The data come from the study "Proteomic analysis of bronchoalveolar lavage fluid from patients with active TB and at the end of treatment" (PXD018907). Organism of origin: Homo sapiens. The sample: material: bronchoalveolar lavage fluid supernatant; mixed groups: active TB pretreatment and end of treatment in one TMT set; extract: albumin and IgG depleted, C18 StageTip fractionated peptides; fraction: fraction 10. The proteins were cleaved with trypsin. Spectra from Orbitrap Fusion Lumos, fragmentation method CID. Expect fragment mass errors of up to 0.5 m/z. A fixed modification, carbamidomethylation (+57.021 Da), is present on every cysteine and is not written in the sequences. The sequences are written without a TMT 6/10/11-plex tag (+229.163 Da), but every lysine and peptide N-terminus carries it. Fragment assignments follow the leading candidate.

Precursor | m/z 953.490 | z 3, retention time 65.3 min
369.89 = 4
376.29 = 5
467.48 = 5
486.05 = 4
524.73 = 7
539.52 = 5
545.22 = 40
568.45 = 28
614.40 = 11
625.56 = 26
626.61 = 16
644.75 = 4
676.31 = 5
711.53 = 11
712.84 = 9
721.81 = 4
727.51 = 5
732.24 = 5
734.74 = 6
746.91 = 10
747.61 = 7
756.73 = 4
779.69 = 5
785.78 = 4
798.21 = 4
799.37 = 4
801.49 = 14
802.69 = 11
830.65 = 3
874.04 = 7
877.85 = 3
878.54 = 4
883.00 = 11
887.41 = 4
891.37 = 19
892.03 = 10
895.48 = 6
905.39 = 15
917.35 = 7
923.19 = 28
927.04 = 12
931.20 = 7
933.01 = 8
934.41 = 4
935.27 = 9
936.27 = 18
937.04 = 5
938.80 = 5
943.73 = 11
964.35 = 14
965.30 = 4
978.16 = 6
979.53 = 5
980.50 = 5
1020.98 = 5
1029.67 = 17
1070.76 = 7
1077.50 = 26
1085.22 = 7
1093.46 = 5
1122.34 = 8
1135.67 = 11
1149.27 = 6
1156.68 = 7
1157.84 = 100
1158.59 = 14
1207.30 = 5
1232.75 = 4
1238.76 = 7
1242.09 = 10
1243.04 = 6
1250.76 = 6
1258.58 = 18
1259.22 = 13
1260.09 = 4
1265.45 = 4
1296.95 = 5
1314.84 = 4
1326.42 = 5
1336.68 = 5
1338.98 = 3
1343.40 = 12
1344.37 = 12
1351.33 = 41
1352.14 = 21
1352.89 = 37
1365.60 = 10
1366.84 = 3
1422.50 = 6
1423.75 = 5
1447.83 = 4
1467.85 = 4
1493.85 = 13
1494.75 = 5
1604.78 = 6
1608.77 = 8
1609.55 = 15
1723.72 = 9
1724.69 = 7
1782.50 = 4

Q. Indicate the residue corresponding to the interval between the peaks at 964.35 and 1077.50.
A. A difference of 113.15 is observed; it matches leucine or isoleucine (L/I), residue mass 113.08.

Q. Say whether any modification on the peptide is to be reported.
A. The answer is no.

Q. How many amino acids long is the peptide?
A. Residue count: 20.

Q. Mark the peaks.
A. 376.29 [y1 +K] | 1135.67 [y6] | 568.45 [y6 2+] | 1250.76 [y7 +D] | 891.37 [y12 2+] | 1029.67 [y14 2+ +YL] | 1093.46 [y15 2+ +Q] | 1122.34 [y16 2+ +G] | 1157.84 [y17 2+ +A] | 1258.58 [y19 2+ +SD] | 545.22 [b3 +LSD] | 801.49 [b6 +AGQ] | 964.35 [b7 +Y] | 1077.50 [b8 +L] | 1608.77 [b13] | 1723.72 [b14 +D] | 1242.09 [b19 2+] | 1232.75 [y7-H2O] | 1365.60 [b10 or y8] | 1493.85 [y10 or b12] | 965.30 [b7 iso1] | 1724.69 [b14 iso1]

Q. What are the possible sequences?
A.
  LSDAGQYLCQAGDDSNSNKK (secure)